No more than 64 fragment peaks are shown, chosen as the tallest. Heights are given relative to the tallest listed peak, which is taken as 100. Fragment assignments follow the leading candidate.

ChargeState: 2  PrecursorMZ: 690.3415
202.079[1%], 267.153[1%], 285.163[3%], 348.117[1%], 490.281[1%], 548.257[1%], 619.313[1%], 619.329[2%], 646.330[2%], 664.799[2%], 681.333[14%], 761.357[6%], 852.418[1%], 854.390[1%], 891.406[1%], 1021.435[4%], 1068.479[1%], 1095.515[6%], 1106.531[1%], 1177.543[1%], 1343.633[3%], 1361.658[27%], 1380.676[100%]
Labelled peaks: parent-18^2+ at 681.333, b6 at 761.357, y9 at 1095.515, b8 at 1021.435, b2 at 285.163, y5 at 619.329, b5 at 646.330, y9^2+ at 548.257, y4 at 490.281, b2-18 at 267.153
Best hit: QRPTYDEMLAR
Confidence: 0.99
Molecular formula: C58H94N18O19S; Theoretical neutral mass: 1378.6663 Da; Precursor mass error: +1.5 ppm; Intensity explained: 22%; Bonds covered: 5 of 10

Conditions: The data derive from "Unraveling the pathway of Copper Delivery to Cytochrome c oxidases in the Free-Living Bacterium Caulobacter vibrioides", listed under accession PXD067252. Sample species: Caulobacter vibrioides NA1000. Recorded for this sample: strain: NA1000; material: whole cells. Proteins were digested with trypsin. Instrument: timsTOF Pro.